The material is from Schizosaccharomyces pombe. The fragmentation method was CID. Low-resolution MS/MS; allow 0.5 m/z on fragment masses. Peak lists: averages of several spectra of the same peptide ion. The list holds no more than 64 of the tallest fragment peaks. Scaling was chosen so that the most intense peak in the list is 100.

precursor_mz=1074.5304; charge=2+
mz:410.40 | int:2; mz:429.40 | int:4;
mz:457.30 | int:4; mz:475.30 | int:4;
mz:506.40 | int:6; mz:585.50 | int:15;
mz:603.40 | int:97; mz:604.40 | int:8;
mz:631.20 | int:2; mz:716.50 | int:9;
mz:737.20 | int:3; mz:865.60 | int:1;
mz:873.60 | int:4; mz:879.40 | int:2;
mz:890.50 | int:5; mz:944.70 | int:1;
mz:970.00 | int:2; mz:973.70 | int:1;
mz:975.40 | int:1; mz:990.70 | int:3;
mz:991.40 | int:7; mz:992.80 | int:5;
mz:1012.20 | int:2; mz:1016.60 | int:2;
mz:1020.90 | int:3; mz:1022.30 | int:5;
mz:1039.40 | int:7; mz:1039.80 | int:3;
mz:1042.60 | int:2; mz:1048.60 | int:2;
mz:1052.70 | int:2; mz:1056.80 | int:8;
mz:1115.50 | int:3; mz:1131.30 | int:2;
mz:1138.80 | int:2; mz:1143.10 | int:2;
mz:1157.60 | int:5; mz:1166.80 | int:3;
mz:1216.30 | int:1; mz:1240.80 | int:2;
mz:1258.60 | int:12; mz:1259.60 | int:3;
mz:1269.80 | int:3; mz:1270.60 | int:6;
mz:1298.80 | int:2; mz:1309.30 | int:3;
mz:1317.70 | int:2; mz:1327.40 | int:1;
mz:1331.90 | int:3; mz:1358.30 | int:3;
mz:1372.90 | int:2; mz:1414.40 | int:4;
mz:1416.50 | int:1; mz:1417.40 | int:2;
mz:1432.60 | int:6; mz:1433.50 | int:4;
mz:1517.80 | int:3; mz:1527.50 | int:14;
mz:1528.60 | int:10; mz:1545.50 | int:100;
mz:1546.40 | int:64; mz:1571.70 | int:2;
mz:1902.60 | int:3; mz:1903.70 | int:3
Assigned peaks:
mz,ion
506.40,y4
603.40,y5
716.50,y6
879.40,y7
1042.60,y8
1157.60,y9
1258.60,y10
890.50,b8
991.40,b9
1269.80,b11
1432.60,b12
1545.50,b13
585.50,y5-H2O
631.20,b6-H2O
873.60,b8-NH3
1527.50,b13-H2O
1517.80,a13
604.40,y5 iso1
1259.60,y10 iso1
1433.50,b12 iso1
1528.60,b13-H2O iso1
1546.40,b13 iso1
Proposed peptide: TFAEEAQITDYYIPPYVK
Probability correct: 0.90
Competing matches: none
Mods: none
Elemental formula: C102H146N20O31
Share of listed intensity explained: 76%
Source protein: GID complex subunit 8 (gid8, Q10446)
Taxon: Schizosaccharomyces pombe